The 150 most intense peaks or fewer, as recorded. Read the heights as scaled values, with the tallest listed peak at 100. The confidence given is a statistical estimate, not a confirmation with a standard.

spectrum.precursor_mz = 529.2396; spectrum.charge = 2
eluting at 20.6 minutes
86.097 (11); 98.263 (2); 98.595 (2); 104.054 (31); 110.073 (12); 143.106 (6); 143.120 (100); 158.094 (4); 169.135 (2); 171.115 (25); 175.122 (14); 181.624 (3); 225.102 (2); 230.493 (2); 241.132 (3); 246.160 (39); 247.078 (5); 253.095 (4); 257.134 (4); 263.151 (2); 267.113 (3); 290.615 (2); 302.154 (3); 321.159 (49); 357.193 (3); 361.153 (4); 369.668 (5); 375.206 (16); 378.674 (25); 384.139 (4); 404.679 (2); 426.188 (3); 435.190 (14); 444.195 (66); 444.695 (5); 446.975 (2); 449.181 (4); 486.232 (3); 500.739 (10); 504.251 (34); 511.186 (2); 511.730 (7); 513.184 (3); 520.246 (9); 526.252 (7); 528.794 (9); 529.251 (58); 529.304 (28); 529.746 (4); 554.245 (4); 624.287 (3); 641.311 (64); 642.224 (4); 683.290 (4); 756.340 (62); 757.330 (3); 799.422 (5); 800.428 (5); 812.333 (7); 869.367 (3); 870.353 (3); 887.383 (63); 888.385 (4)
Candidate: GIMDHEEAR
Confidence: very high
PTMs: none
Backbone bonds with an ion: 8 of 8
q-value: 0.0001
Precursor neutral mass: 1056.465 Da
Peak assignments:
- y1, 175.12
- y2, 246.16
- y3, 375.21
- y4, 504.25
- y5, 641.31
- y5++, 321.16
- y6, 756.34
- y6++, 378.67
- y7, 887.38
- y7++, 444.20
- y8++, 500.74
- b2, 171.12
- b5, 554.25
- b6, 683.29
- b7, 812.33
- y1-NH3, 158.09
- y3-H2O, 357.19
- y5-NH3, 624.29
- y6-H2O++, 369.67
- y7-H2O, 869.37
- y7-NH3, 870.35
- y7-H2O++, 435.19
- a2, 143.12
- a5, 526.25
- parent-H2O++, 520.25
- parent++, 529.25
- MD internal, 247.08
- HE internal, 267.11
- MDH internal, 384.14
- DHEE internal, 511.19
- MDHE internal, 513.18
- L/I immonium, 86.10
- M immonium, 104.05
- H immonium, 110.07
- y7++ M+1, 444.70
- y7 M+1, 888.39

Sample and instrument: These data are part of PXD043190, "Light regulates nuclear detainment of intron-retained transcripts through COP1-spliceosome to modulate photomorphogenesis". The sample was prepared from Arabidopsis thaliana. Conditions of this sample: genotype: DCS1 overexpression (YFP tag); treatment: immunoprecipitation bait DCS1 (YFP tag). Protein cleavage by trypsin. Tandem mass spectra were obtained on Orbitrap Fusion by means of HCD fragmentation.